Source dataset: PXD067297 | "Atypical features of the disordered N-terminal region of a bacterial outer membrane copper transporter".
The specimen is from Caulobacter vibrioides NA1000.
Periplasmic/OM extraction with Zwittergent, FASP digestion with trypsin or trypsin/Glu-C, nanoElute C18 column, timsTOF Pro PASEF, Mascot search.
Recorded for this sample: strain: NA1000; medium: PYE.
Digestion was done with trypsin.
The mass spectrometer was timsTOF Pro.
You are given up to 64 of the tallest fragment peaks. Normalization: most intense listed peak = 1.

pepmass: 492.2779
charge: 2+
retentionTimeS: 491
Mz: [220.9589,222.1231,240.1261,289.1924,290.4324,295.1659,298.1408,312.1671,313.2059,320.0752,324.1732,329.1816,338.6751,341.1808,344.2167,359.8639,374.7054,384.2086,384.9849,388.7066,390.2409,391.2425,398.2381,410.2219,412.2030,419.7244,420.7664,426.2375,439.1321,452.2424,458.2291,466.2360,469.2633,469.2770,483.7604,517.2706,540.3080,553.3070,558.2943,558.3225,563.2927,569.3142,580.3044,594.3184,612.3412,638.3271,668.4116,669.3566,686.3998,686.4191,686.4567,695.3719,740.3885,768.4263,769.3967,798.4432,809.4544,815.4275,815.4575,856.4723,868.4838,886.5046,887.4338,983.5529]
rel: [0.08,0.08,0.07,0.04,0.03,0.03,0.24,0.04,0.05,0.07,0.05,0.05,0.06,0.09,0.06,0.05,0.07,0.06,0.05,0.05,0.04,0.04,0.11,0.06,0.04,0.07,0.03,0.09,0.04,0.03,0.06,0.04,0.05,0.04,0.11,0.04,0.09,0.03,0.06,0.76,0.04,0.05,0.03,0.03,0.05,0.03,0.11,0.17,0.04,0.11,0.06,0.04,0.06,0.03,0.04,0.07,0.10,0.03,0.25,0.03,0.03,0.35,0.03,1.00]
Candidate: PAEKPATAAK (almost certain, 99%)
Mods: none
Molecular formula: C43H74N12O14
Theoretical neutral mass: 982.5447 Da
Error: -3.6 ppm
Explained intensity: 63%
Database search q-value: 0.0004
Precursor neutral mass: 982.541 Da
Residues whose order the peaks leave open: P5-A6, A8-K10
Peaks accounted for: 289.1924 [y3] | 390.2409 [y4] | 558.3225 [y6] | 686.4191 [y7] | 815.4575 [y8] | 886.5046 [y9] | 298.1408 [b3] | 426.2375 [b4] | 594.3184 [b6] | 695.3719 [b7] | 540.3080 [y6-18] | 668.4116 [y7-18] | 798.4432 [y8-17] | 868.4838 [y9-18] | 374.7054 [b8-18^2] | 410.2219 [b9-18^2] | 398.2381 [a4] | 483.7604 [precursor-17^2] | 983.5529 [precursor] | 329.1816 [internal AEK] | 341.1808 [internal PATA]